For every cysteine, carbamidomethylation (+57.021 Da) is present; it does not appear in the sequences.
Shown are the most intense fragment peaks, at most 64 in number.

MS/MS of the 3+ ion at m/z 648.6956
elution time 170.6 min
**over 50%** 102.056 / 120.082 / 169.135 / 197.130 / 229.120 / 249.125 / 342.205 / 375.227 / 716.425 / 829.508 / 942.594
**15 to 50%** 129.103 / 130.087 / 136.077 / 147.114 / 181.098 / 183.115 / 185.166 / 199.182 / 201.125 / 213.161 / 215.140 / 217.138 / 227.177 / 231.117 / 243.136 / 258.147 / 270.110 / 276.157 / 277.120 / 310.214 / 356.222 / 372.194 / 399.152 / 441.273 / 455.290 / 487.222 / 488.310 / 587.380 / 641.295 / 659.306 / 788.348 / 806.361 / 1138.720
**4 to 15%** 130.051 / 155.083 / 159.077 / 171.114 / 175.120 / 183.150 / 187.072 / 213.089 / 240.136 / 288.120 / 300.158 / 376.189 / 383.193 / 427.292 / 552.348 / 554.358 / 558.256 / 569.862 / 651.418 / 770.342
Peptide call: EFLDATEPVLLEVIVEK (confident, 99%)
PTMs: none | Monoisotopic mass: 1943.0503 Da | Precursor mass error: +7.5 ppm | Share of listed intensity explained: 84% | Source protein: Acetolactate synthase (ILV2, A0A1D8PJF9) | Position in protein: 627-643 | Protein's organism: Candida albicans | Measured neutral mass: 1943.065 Da | Order not fixed by the main ion series: E1-F2, L3-E7, P8-V9
Peak annotations: 102.06: a1, 120.08: F immonium, 129.10: y1-H2O, 130.09: y1-NH3, 147.11: y1, 159.08: internal-DA-CO, 169.14: internal-PV-CO, 185.17: internal-VL-CO, 187.07: internal-DA, 197.13: internal-PV, 199.18: internal-LL-CO, 201.13: internal-LD-CO, 213.16: internal-VL, 215.14: internal-LE-CO, 227.18: internal-LL, 229.12: internal-LD, 243.14: internal-LE, 249.13: a2, 258.15: y2-H2O, 270.11: internal-DAT-H2O, 276.16: y2, 277.12: b2, 288.12: internal-DAT, 300.16: internal-LDA, 310.21: internal-PVL, 342.21: internal-LEV, 356.22: internal-LLE, 372.19: b3-H2O, 375.23: y3, 376.19: internal-FLD, 441.27: internal-EVIV, 455.29: internal-VLLE, 487.22: b4-H2O, 488.31: y4, 558.26: b5-H2O, 569.86: y10++, 587.38: y5, 659.31: b6-H2O, 716.43: y6, 788.35: b7-H2O, 806.36: b7, 829.51: y7, 942.59: y8, 1138.72: y10

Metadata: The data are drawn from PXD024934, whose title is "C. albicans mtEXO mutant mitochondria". Origin (species): Candida albicans. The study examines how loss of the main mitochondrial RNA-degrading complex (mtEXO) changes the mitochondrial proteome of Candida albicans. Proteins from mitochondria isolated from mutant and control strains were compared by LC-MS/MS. The protease used was trypsin. Instrument = LTQ Orbitrap Elite; fragmentation = HCD.